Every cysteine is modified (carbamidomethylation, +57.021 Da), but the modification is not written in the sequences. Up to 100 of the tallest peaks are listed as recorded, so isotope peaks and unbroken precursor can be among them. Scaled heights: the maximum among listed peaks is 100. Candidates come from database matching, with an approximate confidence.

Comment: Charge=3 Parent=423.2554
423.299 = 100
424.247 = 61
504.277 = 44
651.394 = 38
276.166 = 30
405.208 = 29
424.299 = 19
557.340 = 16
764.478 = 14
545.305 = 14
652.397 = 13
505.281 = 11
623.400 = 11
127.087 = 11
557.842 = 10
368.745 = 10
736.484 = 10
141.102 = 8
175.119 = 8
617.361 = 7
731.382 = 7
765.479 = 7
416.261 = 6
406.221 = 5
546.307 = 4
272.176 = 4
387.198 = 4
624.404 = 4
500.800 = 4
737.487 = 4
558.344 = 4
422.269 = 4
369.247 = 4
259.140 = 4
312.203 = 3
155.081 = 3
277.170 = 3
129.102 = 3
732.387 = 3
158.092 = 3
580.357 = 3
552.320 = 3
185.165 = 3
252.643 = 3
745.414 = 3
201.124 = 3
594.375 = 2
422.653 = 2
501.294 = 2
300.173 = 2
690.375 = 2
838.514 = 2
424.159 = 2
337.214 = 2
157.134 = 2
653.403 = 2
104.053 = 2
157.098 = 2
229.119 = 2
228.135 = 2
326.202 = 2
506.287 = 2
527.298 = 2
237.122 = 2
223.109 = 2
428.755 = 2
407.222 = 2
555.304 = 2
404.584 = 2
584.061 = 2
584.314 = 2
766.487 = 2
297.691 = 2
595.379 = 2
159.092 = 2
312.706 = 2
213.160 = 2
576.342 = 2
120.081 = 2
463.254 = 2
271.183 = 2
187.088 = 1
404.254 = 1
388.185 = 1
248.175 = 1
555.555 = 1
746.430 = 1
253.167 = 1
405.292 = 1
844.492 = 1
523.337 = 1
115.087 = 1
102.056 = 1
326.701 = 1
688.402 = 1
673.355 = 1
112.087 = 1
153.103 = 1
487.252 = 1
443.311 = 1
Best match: GPLRVGAIVETR [very high]
PTMs: none
Formula: C55H98N18O16
Calculated mass: 1266.7408 Da
Share of listed intensity explained: 52%
Protein's organism: Homo sapiens
Fragment annotation:
504.28: y4
651.39: b7
276.17: y2
405.21: y3
557.34: y10++
764.48: b8
652.40: b7 13C
505.28: y4 13C
623.40: a7
127.09: a2
557.84: y10++ 13C
736.48: a8
175.12: y1
617.36: y5
765.48: b8 13C
387.20: y3-H2O
624.40: a7 13C
500.80: y9++
737.49: a8 13C
558.34: y10++ 13C2
259.14: y2-NH3
155.08: b2
277.17: y2 13C
129.10: int(VG-CO)
158.09: y1-NH3
580.36: b6
185.17: int(IV-CO)
252.64: y4++
745.41: y7
201.12: int(VE-CO)
594.38: int(PLRVGA)
653.40: b7 13C2
157.10: int(VG)
229.12: int(VE)
228.14: int(VGA)
326.20: b7++
506.29: y4 13C2
766.49: b8 13C2
595.38: int(PLRVGA) 13C
213.16: int(IV)
388.19: y3-NH3
253.17: b5-H2O++
844.49: y8
523.34: b5
102.06: imm(E)
326.70: b7++ 13C
688.40: y6
112.09: imm(R-NH3)
487.25: y4-NH3

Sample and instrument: Sample origin: Homo sapiens. Digestion protease: trypsin. MS2 fragmentation method: HCD.